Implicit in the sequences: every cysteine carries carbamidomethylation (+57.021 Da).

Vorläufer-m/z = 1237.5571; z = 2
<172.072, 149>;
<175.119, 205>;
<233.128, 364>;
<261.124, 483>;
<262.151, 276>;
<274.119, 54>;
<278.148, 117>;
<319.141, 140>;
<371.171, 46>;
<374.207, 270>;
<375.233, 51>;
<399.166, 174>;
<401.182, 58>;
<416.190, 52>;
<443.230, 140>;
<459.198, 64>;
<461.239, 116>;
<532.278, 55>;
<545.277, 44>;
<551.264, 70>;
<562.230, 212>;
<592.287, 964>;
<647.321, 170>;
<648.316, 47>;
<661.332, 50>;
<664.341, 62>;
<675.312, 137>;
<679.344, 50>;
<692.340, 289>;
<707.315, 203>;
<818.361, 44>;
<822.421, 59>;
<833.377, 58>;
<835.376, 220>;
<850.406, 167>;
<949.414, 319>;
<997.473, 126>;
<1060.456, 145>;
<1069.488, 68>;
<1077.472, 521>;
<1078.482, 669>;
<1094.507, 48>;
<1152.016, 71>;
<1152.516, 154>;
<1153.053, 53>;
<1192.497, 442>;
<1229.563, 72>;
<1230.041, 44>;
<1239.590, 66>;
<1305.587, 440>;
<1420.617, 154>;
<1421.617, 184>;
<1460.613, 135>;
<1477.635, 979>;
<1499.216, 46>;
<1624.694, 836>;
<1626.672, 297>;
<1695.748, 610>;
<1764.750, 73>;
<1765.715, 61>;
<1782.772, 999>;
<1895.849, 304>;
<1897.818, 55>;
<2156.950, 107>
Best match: GNFPYLSAFGDLDQNQDGCISR
ID confidence: 99%
Modified residues: only the fixed ones
Chemical formula: C106H156N30O37S
Calculated monoisotopic mass: 2473.0968 Da
Precursor error: +1.1 ppm
Share of listed intensity explained: 87%
Bonds covered: 19 of 21
Protein match: RAS guanyl-releasing protein 2 (RASGRP2, Q7LDG7)
Organism: Homo sapiens
Measured neutral mass: 2473.100 Da
Peak identities: 172.072 b2, 175.119 y1, 233.128 int. PY-CO, 261.124 int. PY, 262.151 y2, 319.141 b3, 374.207 int. PYL, 375.233 y3, 399.166 b4-NH3, 416.190 b4, 461.239 int. PYLS, 532.278 int. PYLSA, 562.230 b5-NH3, 592.287 y5, 664.341 a6, 675.312 b6-NH3, 679.344 int. PYLSAF, 692.340 b6, 707.315 y6, 833.377 b8-NH3, 835.376 y7, 850.406 b8, 949.414 y8, 997.473 b9, 1060.456 y9-NH3, 1069.488 y19-H2O 2+, 1077.472 y9, 1078.482 y19 2+, 1152.016 y20 2+, 1152.516 b11-NH3, 1192.497 y10, 1305.587 y11, 1420.617 y12, 1421.617 y12 isotope, 1460.613 y13-NH3, 1477.635 y13, 1624.694 y14, 1695.748 y15, 1764.750 y16-H2O, 1765.715 y16-NH3, 1782.772 y16, 1895.849 y17

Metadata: The sample under study is from Homo sapiens. Recorded for this sample: material: peripheral blood mononuclear cell nuclear extract; treatment: none (nuclear proteome); extract: nuclear extract, FASP digest; method: label-free, SAX fractionation; fraction: SAX pH 3. The digesting enzyme was trypsin. MS2 fragmentation method: HCD.